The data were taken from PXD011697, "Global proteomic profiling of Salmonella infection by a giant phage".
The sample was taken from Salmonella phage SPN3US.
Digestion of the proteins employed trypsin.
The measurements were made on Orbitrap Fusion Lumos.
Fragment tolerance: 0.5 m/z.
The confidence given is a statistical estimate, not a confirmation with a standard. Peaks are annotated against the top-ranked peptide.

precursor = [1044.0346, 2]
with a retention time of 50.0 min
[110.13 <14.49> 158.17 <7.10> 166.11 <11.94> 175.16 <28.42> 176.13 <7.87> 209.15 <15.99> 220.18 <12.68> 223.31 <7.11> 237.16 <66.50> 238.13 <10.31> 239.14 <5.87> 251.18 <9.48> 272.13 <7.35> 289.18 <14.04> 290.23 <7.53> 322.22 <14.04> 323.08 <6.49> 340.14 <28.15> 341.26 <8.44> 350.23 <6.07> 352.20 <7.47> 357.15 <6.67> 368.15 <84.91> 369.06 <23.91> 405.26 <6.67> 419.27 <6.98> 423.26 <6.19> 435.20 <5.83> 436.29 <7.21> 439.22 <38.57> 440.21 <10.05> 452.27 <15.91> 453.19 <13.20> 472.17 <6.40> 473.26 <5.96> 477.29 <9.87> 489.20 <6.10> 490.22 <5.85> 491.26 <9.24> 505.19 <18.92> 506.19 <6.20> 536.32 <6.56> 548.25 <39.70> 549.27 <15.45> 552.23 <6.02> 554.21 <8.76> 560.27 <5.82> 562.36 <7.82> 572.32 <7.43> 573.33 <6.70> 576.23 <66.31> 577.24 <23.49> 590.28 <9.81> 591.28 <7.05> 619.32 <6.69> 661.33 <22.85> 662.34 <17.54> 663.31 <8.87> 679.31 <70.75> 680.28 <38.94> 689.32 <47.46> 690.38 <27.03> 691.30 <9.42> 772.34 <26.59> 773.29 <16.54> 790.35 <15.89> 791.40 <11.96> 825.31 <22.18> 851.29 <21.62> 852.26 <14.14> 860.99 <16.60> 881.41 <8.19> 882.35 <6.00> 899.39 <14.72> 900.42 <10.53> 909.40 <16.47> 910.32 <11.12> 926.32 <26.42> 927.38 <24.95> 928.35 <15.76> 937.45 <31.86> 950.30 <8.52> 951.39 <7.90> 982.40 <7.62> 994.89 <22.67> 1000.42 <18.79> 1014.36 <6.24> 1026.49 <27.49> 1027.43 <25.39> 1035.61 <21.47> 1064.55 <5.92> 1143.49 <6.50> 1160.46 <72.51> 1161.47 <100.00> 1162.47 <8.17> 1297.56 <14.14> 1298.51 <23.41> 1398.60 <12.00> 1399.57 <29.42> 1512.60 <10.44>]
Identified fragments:
m/z 175.16: y(1) +R
m/z 289.18: y(3) +GG
m/z 452.27: y(4) +Y
m/z 679.31: y(6) +QV
m/z 851.29: y(8) +GD
m/z 950.30: y(9) +V
m/z 1160.46: y(11) +PL
m/z 1297.56: y(12) +H
m/z 1398.60: y(13) +T
m/z 237.16: b(2) +VH
m/z 368.15: b(3) +M
m/z 439.22: b(4) +A
m/z 576.23: b(5) +H
m/z 689.32: b(6) +I
m/z 790.35: b(7) +T
m/z 927.38: b(8) +H
m/z 158.17: y(1)-NH3
m/z 272.13: y(3)-NH3
m/z 435.20: y(4)-NH3
m/z 1143.49: y(11)-NH3
m/z 350.23: b(3)-H2O
m/z 772.34: b(7)-H2O
m/z 909.40: b(8)-H2O
m/z 209.15: a(2)
m/z 340.14: a(3)
m/z 548.25: a(5)
m/z 899.39: a(8)
m/z 661.33: a(6) or y(6)-H2O
m/z 110.13: immonium H
m/z 369.06: b(3) 13C
m/z 440.21: b(4) 13C
m/z 577.24: b(5) 13C
m/z 680.28: y(6) 13C
m/z 690.38: b(6) 13C
m/z 773.29: b(7)-H2O 13C
m/z 852.26: y(8) 13C
m/z 910.32: b(8)-H2O 13C
m/z 928.35: b(8) 13C
Putative peptide: VHMAHITHPLVGDQVYGGR
Conf.: very strong, 99%
Also possible: n/a
Modifications: none; Theoretical neutral mass: 2086.0531 Da; Precursor error: +0.8 ppm; Intensity explained: 56%; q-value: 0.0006; Measured neutral mass: 2086.055 Da; Order not shown by the fragments: V1-H2, P9-L10, G12-D13, Q14-V15